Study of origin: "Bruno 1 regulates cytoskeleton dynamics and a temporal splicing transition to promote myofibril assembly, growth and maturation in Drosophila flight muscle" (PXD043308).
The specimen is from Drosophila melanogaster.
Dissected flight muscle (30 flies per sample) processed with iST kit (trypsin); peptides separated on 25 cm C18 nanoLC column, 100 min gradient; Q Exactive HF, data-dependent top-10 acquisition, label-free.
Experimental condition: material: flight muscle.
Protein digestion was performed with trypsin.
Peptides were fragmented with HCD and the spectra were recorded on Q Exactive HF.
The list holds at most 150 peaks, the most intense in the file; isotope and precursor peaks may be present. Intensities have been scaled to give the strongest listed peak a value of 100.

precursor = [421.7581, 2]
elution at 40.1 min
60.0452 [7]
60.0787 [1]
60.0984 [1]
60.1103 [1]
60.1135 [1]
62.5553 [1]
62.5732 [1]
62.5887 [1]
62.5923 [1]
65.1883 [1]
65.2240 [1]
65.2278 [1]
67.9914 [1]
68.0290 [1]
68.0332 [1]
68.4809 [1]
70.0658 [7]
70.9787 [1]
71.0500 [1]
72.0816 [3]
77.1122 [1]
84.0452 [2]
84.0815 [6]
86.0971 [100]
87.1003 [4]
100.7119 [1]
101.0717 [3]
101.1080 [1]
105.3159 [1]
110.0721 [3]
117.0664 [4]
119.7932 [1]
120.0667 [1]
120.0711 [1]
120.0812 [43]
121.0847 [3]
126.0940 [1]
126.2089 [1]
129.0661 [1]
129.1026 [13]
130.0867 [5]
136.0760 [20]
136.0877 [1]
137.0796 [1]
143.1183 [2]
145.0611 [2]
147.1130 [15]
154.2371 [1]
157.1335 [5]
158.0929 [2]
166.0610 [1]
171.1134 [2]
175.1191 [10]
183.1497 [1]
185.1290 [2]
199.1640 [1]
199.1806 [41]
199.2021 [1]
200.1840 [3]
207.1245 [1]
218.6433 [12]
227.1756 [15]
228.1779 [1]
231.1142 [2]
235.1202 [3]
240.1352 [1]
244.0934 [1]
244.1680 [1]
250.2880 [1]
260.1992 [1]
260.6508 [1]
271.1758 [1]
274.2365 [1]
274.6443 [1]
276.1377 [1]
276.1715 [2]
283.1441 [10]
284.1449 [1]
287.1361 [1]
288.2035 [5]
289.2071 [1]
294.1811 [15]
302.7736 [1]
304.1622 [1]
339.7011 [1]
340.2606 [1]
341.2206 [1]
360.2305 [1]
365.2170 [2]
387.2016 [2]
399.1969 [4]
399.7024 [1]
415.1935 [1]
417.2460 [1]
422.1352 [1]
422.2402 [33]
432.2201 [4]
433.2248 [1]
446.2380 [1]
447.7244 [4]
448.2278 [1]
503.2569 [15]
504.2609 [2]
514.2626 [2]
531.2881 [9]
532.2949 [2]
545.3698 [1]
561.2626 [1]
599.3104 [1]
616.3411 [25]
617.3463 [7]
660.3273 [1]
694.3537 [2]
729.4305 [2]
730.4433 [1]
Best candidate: LLLAQER
Chance of being right: 99%
Lower-ranked matches: none in contention
Precursor mass error: -0.6 ppm | Explained intensity: 47% | Measured neutral mass: 841.502 Da
Fragment assignments:
- y(1), 175.1191
- y(2), 304.1622
- y(3), 432.2201
- y(4), 503.2569
- y(5), 616.3411
- y(6), 729.4305
- y(6)++, 365.2170
- b(2), 227.1756
- b(3), 340.2606
- y(1)-NH3, 158.0929
- y(2)-NH3, 287.1361
- y(3)-NH3, 415.1935
- y(5)-NH3, 599.3104
- a(2), 199.1806
- internal LA-CO, 157.1335
- internal LA, 185.1290
- imm. E-H2O, 84.0452
- imm. L/I, 86.0971
- imm. Q, 101.0717
- imm. L/I 13C, 87.1003
- a(2) 13C, 200.1840
- b(2) 13C, 228.1779
- y(3) 13C, 433.2248
- y(4) 13C, 504.2609
- y(5) 13C, 617.3463